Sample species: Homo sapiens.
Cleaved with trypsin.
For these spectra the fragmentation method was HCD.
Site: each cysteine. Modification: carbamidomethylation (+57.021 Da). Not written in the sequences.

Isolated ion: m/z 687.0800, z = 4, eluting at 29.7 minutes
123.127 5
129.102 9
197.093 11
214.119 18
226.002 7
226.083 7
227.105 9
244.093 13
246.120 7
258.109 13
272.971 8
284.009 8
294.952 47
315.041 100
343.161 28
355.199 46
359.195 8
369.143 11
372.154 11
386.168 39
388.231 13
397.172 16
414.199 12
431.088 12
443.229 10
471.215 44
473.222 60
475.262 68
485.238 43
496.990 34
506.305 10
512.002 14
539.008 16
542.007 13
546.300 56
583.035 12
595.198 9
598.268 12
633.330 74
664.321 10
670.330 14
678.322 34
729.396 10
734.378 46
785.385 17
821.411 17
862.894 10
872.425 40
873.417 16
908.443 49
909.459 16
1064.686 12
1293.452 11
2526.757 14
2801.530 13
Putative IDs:
1. VNEAAPEKPQDDSGTAGGISSTSASVNR (confidence 0.90)
Modified residues: none
Molecular formula: C110H181N35O47
Calculated monoisotopic mass: 2744.2849 Da
Identified fragments:
633.330	y6
475.262	y4
546.300	y5
908.443	y9
355.199	int PEK
734.378	y7
485.238	b5
386.168	int NEAA
343.161	b3
214.119	b2
821.411	y8
397.172	b4-NH3
388.231	y3
414.199	b4
197.093	b2-NH3
862.894	b18²⁺